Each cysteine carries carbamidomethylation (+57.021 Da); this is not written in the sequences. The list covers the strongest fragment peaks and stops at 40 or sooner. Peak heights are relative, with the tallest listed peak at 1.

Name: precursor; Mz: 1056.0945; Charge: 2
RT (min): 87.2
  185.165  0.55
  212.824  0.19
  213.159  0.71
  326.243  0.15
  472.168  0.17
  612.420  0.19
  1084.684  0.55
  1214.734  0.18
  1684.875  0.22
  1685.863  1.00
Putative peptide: VILTPDSGDEPVIYPVLKR
Posterior probability: 90%
Elemental formula: C97H159N23O29
Monoisotopic mass: 2110.1674 Da
Precursor mass error: +3.3 ppm
Protein match: DNA-directed RNA polymerase subunit beta' (rpoC, A0AAJ5VCT3)
Position in protein: 1049-1067
Peak annotations: [(185.165, "a2"), (213.159, "b2"), (326.243, "b3"), (472.168, "PDSGD internal"), (612.420, "y5"), (1084.684, "y9"), (1684.875, "y15")]

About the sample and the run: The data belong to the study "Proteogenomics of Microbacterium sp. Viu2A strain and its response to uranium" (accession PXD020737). The sample was sourced from Microbacterium sp. The sample: strain: Viu2A. The proteins underwent trypsin digestion. Tandem mass spectra were obtained on Q Exactive HF.